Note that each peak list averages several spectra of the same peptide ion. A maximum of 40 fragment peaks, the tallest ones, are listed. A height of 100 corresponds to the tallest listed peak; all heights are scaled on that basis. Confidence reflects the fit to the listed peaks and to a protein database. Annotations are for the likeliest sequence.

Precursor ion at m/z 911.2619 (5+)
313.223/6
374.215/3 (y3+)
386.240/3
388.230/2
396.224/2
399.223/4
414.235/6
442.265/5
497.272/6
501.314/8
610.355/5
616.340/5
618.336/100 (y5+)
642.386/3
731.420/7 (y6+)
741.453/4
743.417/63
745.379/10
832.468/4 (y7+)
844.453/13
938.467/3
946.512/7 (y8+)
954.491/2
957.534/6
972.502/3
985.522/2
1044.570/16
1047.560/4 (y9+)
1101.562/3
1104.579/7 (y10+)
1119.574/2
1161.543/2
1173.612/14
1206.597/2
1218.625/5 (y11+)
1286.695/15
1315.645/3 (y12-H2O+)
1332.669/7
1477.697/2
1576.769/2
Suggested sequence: SAAGSATN(deam)VGVQILDKTGTALALDGASFSAQTTLN(deam)NGTNTIPFQAR, 35%; alternatively SAAGSATN(deam)VGVQILDKTGTALALDGASFSAQTTLNN(deam)GTNTIPFQAR, 15%; alternatively other, 50%
The peaks do not settle the modification site.

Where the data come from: The sample derives from Escherichia coli. The experiment used HCD for fragmentation.